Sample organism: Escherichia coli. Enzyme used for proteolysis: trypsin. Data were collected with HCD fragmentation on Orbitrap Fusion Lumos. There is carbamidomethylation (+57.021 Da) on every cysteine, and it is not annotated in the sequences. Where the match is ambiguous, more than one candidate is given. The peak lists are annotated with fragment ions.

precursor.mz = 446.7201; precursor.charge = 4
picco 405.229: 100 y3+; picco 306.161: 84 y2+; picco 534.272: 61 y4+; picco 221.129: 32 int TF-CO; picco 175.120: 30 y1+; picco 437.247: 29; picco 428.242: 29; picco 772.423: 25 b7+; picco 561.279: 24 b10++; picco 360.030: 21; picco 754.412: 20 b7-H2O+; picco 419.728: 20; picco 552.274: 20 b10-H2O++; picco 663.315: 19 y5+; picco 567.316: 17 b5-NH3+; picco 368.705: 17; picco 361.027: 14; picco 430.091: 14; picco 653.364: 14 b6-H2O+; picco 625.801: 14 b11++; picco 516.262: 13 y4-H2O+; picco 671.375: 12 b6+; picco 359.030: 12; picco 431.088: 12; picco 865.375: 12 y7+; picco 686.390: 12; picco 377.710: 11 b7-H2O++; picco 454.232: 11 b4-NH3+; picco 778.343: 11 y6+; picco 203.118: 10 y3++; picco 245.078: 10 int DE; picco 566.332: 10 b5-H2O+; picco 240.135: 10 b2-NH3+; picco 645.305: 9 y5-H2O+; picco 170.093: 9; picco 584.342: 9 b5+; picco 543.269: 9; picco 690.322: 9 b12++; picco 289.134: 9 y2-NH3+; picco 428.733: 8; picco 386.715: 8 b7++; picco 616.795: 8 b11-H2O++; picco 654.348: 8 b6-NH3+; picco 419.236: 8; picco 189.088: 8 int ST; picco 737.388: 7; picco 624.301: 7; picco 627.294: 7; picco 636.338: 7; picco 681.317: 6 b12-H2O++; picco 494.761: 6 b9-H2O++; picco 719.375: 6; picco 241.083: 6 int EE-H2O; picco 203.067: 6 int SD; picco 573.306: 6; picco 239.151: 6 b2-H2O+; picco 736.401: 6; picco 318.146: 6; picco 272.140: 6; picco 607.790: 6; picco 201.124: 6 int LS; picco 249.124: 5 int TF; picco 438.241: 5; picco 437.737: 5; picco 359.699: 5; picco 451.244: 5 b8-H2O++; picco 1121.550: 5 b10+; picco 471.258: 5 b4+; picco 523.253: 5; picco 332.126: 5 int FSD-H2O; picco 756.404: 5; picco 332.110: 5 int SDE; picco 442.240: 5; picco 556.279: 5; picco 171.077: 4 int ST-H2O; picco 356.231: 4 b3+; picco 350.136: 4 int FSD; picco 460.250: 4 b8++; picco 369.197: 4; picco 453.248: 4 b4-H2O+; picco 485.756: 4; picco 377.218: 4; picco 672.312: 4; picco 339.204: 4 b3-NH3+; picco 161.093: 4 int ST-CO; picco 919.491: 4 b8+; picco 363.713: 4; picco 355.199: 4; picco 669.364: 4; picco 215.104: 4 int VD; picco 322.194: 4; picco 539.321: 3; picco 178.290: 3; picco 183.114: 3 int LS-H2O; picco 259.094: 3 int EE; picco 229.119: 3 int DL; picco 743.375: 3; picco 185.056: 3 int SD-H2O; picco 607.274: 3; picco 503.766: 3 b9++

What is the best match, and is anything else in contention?
QKVDLSTFSDEEVMR, 0.99